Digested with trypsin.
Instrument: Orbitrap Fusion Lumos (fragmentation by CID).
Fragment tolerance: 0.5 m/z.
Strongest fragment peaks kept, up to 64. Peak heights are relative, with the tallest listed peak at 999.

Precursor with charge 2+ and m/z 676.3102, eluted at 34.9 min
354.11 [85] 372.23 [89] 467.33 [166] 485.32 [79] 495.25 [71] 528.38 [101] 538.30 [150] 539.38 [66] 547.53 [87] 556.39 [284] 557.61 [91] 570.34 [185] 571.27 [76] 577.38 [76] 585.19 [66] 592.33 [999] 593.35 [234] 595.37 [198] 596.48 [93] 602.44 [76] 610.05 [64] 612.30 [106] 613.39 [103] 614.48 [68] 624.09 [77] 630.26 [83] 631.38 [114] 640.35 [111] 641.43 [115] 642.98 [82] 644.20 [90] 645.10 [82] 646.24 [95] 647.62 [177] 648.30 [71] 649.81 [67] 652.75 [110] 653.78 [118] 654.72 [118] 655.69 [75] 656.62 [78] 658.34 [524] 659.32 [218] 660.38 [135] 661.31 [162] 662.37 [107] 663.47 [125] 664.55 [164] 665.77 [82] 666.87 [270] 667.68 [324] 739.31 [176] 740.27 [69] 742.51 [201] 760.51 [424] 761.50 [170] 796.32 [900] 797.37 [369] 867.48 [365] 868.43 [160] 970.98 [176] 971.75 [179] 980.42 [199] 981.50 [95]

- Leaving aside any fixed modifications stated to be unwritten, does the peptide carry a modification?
  Yes. Modification list: carbamidomethylation on C9 and carbamidomethylation on C10.

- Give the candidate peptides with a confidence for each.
  EEILAGFPC(+57.02)C(+57.02)R, 0.99

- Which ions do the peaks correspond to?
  {"b3": 372.23, "b4-H2O": 467.33, "b4": 485.32, "y3": 495.25, "y9²⁺": 547.53, "b5": 556.39, "y4": 592.33, "y4 13C": 593.35, "b6-H2O": 595.37, "b6-H2O 13C": 596.48, "precursor-H2O²⁺": 667.68, "y5": 739.31, "y5 13C": 740.27, "b7-H2O": 742.51, "b7": 760.51, "b7 13C": 761.50, "y6": 796.32, "y6 13C": 797.37, "y7": 867.48, "y7 13C": 868.43, "y8": 980.42, "y8 13C": 981.50}

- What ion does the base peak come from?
  For m/z 592.33, the assignment is y4: the last 4 residues (PCCR), charge 1+.

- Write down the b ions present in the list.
  b3, b4, b5 and b7.

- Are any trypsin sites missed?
  It has none.

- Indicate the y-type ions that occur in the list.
  y3, y4, y5, y6, y7, y8 and y9.